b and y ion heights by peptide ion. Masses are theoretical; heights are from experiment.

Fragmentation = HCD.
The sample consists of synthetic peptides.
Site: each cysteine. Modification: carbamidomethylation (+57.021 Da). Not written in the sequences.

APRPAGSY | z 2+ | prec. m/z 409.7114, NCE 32
182.081,100 y1
550.310,71 b6
637.342,52 b7
747.378,26 y7
269.113,25 y2
325.198,24 b3
650.326,18 y6
493.288,13 b5
494.225,9 y5
169.097,7 b2
374.193,6 y7 2+
211.629,2 b4 2+

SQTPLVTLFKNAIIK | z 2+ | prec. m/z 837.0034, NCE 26
678.934,100 y12 2+
729.458,42 y13 2+
1356.861,31 y12
1047.656,28 y9
216.098,24 b2
317.146,20 b3
260.197,13 y2
833.524,12 y7
147.113,8 y1
626.351,8 b6
946.608,8 y8
1146.724,6 y10
1413.810,6 b13
1457.909,6 y13
686.456,5 y6
527.282,4 b5
1259.809,4 y11
558.361,3 y5
707.409,3 b13 2+
573.866,2 y10 2+
650.867,2 b12 2+
727.398,2 b7
987.551,2 b9
1300.726,2 b12
1526.894,2 b14
840.483,1 b8

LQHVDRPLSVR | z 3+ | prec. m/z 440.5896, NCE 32
539.809,100 y9 2+
471.280,45 y8 2+
364.232,23 y6 2+
603.839,18 y10 2+
421.746,16 y7 2+
175.119,13 y1
571.356,13 y5
242.150,6 b2
361.219,4 y3
379.209,4 b3
286.182,2 y5 2+
474.303,2 y4
727.457,2 y6

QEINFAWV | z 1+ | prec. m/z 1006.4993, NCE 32
258.108,100 b2
371.193,51 b3
375.203,43 y3
485.235,36 b4
304.166,26 y2
632.304,16 b5

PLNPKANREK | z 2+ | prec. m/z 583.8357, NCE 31
842.484,100 y7
478.767,79 y8 2+
325.187,65 b3
211.144,39 b2
535.309,33 y9 2+
421.746,31 y7 2+
956.527,30 y8
147.113,28 y1
422.240,19 b4
617.337,19 y5
745.432,10 y6
373.219,8 y6 2+
446.262,6 b8 2+
1069.611,5 y9

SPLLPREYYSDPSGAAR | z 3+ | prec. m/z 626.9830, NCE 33
558.299,100 y6
734.844,52 y13 2+
298.176,27 b3
847.928,27 y15 2+
791.386,25 y14 2+
185.092,21 b2
279.653,16 y6 2+
461.247,16 y5
175.119,9 y1
374.215,9 y4
760.358,8 y8
1321.642,6 b11
411.260,5 b4
560.295,4 b9 2+
673.326,4 y7
896.455,4 y16 2+
956.520,3 b8
686.318,2 y12 2+
923.422,2 y9
1119.583,2 b9